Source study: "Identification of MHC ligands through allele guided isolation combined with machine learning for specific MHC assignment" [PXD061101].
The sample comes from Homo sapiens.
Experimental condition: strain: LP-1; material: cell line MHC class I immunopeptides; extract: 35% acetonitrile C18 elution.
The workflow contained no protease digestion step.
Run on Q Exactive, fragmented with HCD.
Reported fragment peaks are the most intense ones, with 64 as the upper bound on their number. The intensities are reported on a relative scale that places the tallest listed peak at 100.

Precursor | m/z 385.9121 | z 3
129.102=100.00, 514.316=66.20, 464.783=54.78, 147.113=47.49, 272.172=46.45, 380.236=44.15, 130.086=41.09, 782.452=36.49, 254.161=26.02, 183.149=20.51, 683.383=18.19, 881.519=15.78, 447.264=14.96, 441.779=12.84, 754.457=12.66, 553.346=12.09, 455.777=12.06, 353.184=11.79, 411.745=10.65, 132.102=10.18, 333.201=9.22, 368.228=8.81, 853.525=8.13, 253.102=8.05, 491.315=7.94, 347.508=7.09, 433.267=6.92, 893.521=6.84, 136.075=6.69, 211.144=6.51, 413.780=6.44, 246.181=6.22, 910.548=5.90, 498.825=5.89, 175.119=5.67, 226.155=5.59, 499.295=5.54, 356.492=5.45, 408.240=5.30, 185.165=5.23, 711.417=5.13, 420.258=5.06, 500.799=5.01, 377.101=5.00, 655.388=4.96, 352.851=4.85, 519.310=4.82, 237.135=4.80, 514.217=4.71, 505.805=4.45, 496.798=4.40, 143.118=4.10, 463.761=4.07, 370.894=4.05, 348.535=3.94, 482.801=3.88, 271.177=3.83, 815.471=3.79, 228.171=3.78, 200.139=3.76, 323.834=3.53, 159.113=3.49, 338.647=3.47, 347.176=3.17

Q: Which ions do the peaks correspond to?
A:
ion	m/z
y(1)	147.113
y(2)	246.181
y(3)(2+)	159.113
y(7)	815.471
y(7)(2+)	408.240
y(8)(2+)	464.783
y(9)(2+)	514.316
b(2)	228.171
b(7)(2+)	420.258
b(8)	910.548
b(8)(2+)	455.777
y(1)-H2O	129.102
y(1)-NH3	130.086
y(9)-NH3(2+)	505.805
b(2)-NH3	211.144
b(7)-NH3(2+)	411.745
b(8)-NH3	893.521
b(8)-NH3(2+)	447.264
b(9)-NH3(2+)	496.798
precursor-NH3(3+)	380.236

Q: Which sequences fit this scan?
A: KVLERVNAVK 0.99

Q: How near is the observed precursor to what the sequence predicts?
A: Computed m/z 385.9118, giving +0.8 ppm error.

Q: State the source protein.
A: Proteasome activator complex subunit 2 (PSME2, Q9UL46), residues 145 to 154.

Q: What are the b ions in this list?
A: b2, b7 and b8.

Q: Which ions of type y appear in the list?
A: y1, y2, y3, y7, y8 and y9.